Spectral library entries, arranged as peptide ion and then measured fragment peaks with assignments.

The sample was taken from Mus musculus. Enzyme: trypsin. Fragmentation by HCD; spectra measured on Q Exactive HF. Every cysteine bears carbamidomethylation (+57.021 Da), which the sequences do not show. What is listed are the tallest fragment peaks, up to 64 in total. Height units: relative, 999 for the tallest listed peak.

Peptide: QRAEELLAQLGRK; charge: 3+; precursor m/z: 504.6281
115.0870	28	?
120.0811	220	?
129.1025	999	y1-H2O
130.0653	61	?
130.0865	90	y1-NH3
133.0432	58	?
136.0759	161	?
147.1130	83	y1
159.0919	93	?
167.0817	32	?
169.1338	29	?
185.0560	29	?
185.0923	107	?
187.1444	85	?
212.1032	92	?
213.0872	131	?
219.1494	41	?
230.0597	31	?
233.1651	30	?
240.1345	65	?
242.1864	62	?
245.0770	35	?
252.1345	29	?
258.1451	243	?
276.0651	81	?
276.1558	147	?
276.1710	37	?
295.1403	49	?
313.1506	32	?
315.1664	36	?
317.1898	33	?
323.1717	29	?
341.1820	32	?
351.1665	31	?
360.2356	41	y3
391.1824	43	?
405.1079	111	?
424.1828	34	?
454.2664	36	?
462.2175	93	?
473.3200	60	y4
544.3206	44	?
548.2842	33	?
552.1770	29	?
571.2458	45	?
573.2665	36	?
589.2471	29	?
590.3155	73	?
591.2782	43	?
601.3788	58	y5
614.2902	154	b5
661.3685	30	?
672.4161	95	y6
699.3799	31	a6
727.3748	138	b6
737.3845	73	?
785.5005	28	y7
809.4536	44	?
840.4601	27	b7
866.3378	65	?
866.4281	42	?
896.4855	48	?
981.4537	64	?
1141.4843	72	?
Confidence in the match: high

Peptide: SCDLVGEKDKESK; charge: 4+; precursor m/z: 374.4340
110.0717	99	?
120.0811	378	?
129.0661	37	?
129.1025	999	y1-H2O
130.0501	48	?
130.0865	209	y1-NH3
131.0818	91	?
136.0759	112	?
141.0660	96	?
145.0974	140	?
147.0766	93	?
147.1129	217	y1
155.0816	47	?
157.0611	78	?
157.0973	49	?
158.0927	68	?
159.0766	123	?
171.1129	37	?
173.0925	41	y3-H2O(2+)
173.1287	69	?
175.1191	368	?
180.0770	36	?
183.1494	35	?
186.0921	58	?
195.1128	41	?
201.1236	188	?
213.0328	56	?
216.0980	39	?
226.1187	44	?
228.1709	54	?
231.1129	187	?
234.1450	136	y2
240.1343	137	?
244.1292	42	?
246.1450	80	y4(2+)
248.0699	100	b2
258.1452	78	?
272.0879	195	?
275.2082	37	?
276.0642	55	?
276.1555	34	?
343.2036	67	?
343.7048	132	?
345.1772	71	y3-H2O
355.1617	33	?
357.2127	42	?
363.0970	319	b3
363.1871	35	y3
430.1937	52	int GEKD
438.2360	48	?
460.7376	72	y8(2+)
489.2798	40	?
491.2827	56	y4
525.2670	39	?
575.3035	95	?
588.3470	73	?
589.3493	87	?
606.3099	101	y5
620.3188	72	?
646.3418	53	?
685.4009	45	?
686.4039	65	?
687.3311	35	?
734.4037	46	y6
Confidence in the match: high